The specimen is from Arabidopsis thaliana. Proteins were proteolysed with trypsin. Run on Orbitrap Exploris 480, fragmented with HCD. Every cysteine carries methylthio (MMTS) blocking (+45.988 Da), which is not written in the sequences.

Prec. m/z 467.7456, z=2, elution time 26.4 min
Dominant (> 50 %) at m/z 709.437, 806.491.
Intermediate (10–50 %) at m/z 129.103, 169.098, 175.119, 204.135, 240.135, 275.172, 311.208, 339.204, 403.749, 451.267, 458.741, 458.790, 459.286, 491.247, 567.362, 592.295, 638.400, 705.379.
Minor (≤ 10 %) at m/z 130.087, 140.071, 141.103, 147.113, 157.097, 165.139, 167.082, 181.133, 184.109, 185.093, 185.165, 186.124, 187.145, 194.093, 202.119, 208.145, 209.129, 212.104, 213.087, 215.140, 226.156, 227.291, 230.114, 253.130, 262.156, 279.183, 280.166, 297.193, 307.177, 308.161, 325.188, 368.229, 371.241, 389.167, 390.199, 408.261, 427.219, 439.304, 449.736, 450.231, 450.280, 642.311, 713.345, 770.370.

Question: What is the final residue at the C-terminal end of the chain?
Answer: It is lysine (K).

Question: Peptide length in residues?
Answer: Peptide length = 9 residues.

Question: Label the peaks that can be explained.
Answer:
129.10 y1-18
130.09 y1-17
147.11 y1
186.12 y2-18
202.12 a2
204.14 y2
212.10 b2-18
213.09 b2-17
230.11 b2
275.17 y3
325.19 b3-18
389.17 internal TTDA
390.20 y4
427.22 b4-17
458.74 precursor-18^2
491.25 y5
592.30 y6
642.31 b6-18
705.38 y7
713.35 b7-18
770.37 b8-18

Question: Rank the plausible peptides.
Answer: QTLTTDAGK, probability 0.99

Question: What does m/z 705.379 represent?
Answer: The peak at m/z 705.379 is assigned to y7, which represents the last 7 residues (LTTDAGK), charge 1+.

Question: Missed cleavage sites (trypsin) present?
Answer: There are none.

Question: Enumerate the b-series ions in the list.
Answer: b2.

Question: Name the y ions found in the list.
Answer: y1, y2, y3, y4, y5, y6 and y7.